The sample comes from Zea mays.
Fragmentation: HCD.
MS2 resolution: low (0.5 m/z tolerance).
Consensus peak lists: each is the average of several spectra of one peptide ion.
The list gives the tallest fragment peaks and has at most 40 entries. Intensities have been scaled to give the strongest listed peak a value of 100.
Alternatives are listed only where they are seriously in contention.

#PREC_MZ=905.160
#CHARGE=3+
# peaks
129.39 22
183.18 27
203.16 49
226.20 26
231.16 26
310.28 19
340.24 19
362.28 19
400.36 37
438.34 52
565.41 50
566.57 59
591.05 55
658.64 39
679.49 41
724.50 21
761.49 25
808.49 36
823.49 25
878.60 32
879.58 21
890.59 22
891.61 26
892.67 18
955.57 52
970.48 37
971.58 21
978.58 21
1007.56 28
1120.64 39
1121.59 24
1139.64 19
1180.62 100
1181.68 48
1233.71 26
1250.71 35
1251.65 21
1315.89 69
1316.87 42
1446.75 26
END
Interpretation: PIEEATTVEVESLPSPAAVNLKPPPK 90%
PTMs: none | Formula: C122H201N29O40 | Monoisotopic mass: 2712.4586 Da | Matched intensity: 44% | Cleavages seen: 5 of 25
Peak annotations: {"183.18": "a2", "226.20": "y2-H2O", "340.24": "b3", "438.34": "y4", "566.57": "y5 or y11++", "658.64": "y13++", "679.49": "y6", "724.50": "b7-H2O", "970.48": "b9", "971.58": "b9 isotope", "1180.62": "b11-H2O", "1181.68": "b11-H2O isotope", "1315.89": "y13", "1316.87": "y13 isotope"}